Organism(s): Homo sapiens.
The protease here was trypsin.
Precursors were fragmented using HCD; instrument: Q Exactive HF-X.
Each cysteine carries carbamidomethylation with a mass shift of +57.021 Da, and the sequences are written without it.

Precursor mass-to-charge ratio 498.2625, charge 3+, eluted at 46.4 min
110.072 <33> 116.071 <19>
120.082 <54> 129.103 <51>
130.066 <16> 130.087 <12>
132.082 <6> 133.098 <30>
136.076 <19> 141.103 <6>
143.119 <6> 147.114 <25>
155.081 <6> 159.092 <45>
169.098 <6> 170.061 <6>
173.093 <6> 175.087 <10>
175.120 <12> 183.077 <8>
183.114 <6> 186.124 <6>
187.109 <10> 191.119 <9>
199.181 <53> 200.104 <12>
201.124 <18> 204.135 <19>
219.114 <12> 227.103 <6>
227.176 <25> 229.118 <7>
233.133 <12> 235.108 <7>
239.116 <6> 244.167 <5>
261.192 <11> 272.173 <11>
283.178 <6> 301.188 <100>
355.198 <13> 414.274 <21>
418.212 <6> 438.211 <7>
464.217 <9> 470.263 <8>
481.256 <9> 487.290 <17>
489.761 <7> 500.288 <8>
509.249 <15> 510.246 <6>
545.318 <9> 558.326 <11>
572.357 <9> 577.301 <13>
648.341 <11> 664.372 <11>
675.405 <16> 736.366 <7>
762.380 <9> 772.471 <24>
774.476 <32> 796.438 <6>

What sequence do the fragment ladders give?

The precursor sits at m/z 498.2625 with charge 3+, so the neutral mass is 1491.766 Da.

y ladder from the C-terminus, baseline water + proton = 19.018:
y1 147.114: +128.096 = K
y2 204.135: +57.021 = G
y3 301.188: +97.053 = P
y4 414.274: +113.086 = L/I
y5 545.318: +131.044 = M
From the end of the y ladder to the whole peptide (MH+): 947.45 = a gap of unknown composition

b series, N-terminal end first, starting from the mass of a proton (1.007):
b ion 464.217: +463.210 = a gap of unknown composition
b ion 577.301: +113.084 = L/I
b ion 648.341: +71.040 = A
b ion 762.380: +114.039 = N

Joining the ladders at b 762.380 and y 545.318: 186.08 = W

From these steps alone: [gap 463.210]LANWMLPGK. L stands for leucine or isoleucine, which have the same mass.

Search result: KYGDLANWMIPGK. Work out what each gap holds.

463.210 Da is KYGD, whose residues add up to 463.207.
Total: 1491.754 Da calculated, 1491.766 Da from the precursor.

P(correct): 99%
Labelled peaks: {"129.10": "y1-H2O", "130.09": "y1-NH3", "136.08": "imm. Y", "147.11": "y1", "159.09": "imm. W", "186.12": "y2-H2O", "187.11": "y2-NH3", "204.14": "y2", "283.18": "y3-H2O", "301.19": "y3", "414.27": "y4", "464.22": "b4", "545.32": "y5", "577.30": "b5", "648.34": "b6", "762.38": "b7"}